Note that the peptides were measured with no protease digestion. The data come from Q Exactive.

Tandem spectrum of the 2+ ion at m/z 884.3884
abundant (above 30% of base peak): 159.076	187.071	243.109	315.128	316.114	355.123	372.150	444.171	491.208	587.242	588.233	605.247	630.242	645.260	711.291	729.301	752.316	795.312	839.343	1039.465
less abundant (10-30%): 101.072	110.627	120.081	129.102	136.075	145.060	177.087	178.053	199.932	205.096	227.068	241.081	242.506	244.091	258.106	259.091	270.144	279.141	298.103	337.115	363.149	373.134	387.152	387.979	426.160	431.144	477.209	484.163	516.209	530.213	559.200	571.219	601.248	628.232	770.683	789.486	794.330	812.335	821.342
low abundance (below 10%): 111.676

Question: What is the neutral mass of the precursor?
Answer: It is 1766.762 Da, since (m/z − 1.00728) × 2 gives that value.

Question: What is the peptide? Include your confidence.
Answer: GEEDQAVSISFGGQEGSA - 99%

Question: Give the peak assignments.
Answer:
177.087: y2 +SA
363.149: y4 +EG
491.208: y5 +Q
605.247: y7 +GG
752.316: y8 +F
839.343: y9 +S
1039.465: y11 +SI
187.071: b2 +GE
316.114: b3 +E
431.144: b4 +D
559.200: b5 +Q
630.242: b6 +A
729.301: b7 +V
530.213: y6-H2O
587.242: y7-H2O
588.233: y7-NH3
821.342: y9-H2O
298.103: b3-H2O
711.291: b7-H2O
159.076: a2
145.060: int. GS
205.096: int. FG
241.081: int. EE-H2O
243.109: int. GGQ
244.091: int. DQ
258.106: int. QE
259.091: int. EE
315.128: int. DQA
355.123: int. EDQ-H2O
372.150: int. GGQE
373.134: int. EDQ
444.171: int. EDQA
101.072: imm. Q
120.081: imm. F